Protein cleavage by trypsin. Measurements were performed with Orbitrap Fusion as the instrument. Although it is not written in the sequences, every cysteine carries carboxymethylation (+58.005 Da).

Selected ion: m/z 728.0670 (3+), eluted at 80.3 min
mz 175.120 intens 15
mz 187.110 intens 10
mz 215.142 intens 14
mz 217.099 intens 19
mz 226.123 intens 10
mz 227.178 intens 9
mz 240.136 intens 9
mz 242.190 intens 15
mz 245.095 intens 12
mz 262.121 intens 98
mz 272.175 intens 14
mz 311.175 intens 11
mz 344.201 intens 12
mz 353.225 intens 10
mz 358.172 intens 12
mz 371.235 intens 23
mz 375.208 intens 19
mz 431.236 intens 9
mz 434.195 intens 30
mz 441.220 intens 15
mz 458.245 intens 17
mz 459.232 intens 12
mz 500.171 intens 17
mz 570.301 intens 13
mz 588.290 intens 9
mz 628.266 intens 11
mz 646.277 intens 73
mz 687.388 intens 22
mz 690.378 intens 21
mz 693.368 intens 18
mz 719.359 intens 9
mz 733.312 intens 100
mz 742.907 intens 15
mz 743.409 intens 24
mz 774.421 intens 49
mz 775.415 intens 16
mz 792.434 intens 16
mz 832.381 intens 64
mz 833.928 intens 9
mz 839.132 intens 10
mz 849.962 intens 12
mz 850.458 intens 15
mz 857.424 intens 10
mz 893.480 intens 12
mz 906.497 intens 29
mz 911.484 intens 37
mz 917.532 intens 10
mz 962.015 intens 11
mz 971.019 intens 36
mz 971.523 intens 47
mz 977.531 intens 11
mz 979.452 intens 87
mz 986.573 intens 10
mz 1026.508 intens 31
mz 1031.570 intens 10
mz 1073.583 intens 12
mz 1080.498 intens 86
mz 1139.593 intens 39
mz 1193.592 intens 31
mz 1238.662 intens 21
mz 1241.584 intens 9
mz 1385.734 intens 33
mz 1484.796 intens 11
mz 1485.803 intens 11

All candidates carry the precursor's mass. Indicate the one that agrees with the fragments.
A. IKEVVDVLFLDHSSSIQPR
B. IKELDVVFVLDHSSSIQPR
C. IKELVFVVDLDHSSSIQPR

B = IKELDVVFVLDHSSSIQPR.

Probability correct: 99%
Explained peaks:
175.120 y1
272.175 y2
687.388 y6
344.201 y6 2+
774.421 y7
911.484 y8
1026.508 y9
1139.593 y10
570.301 y10 2+
1238.662 y11
1385.734 y12
693.368 y12 2+
1484.796 y13
742.907 y13 2+
792.434 y14 2+
849.962 y15 2+
906.497 y16 2+
971.019 y17 2+
690.378 y18 3+
242.190 b2
371.235 b3
962.015 y17-H2O 2+
353.225 b3-H2O
743.409 y13 2+ iso1
850.458 y15 2+ iso1
971.523 y17 2+ iso1
1485.803 y13 iso1